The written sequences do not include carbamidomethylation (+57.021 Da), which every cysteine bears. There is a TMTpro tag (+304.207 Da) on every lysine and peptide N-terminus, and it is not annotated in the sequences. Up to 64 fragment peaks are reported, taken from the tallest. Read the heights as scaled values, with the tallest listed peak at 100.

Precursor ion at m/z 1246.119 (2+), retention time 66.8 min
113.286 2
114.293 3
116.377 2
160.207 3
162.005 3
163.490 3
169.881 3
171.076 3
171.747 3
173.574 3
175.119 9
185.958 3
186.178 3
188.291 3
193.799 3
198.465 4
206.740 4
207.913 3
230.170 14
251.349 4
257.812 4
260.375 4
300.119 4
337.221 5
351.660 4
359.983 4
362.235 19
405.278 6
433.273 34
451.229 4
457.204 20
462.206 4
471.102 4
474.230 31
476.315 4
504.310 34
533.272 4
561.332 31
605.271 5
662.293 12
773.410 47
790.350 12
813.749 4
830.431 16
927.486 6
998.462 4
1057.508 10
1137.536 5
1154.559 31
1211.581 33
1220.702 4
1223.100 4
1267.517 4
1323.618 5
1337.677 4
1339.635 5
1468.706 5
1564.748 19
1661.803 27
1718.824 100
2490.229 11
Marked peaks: y1 at 175.119, y4 at 474.230, y5 at 605.271, y6 at 662.293, y7 at 790.350, y10 at 1057.508, y11 at 1154.559, y12 at 1211.581, y13 at 1339.635, y16 at 1564.748, y17 at 1661.803, y18 at 1718.824, b1 at 362.235, b2 at 433.273, b3 at 504.310, b4 at 561.332, b6 at 773.410, b7 at 830.431, b8 at 927.486, b13 at 1337.677, y4-NH3 at 457.204, y11-NH3 at 1137.536, a2 at 405.278, a3 at 476.315, int. P(+15.99)G at 171.076, int. P(+15.99)GE at 300.119, int. PPGAQ at 451.229
Ranked matches:
1) GAAGPDGPPGAQGPPGLQGMP(+15.99)GER	80%
2) GAAGPDGPPGAQGPPGLQGM(+15.99)PGER	15%
The site of the modification is ambiguous.
Protein match: Collagen alpha-1(II) chain (Col2a1, P28481); Species: Mus musculus; Observed mass: 2490.223 Da

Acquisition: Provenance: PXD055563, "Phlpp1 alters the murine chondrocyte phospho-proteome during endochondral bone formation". Organism: Mus musculus. Experimental condition: material: chondrocytes; extract: total protein (unenriched); fraction: 05. Proteolysis: trypsin. Spectra were acquired on Orbitrap Fusion Lumos.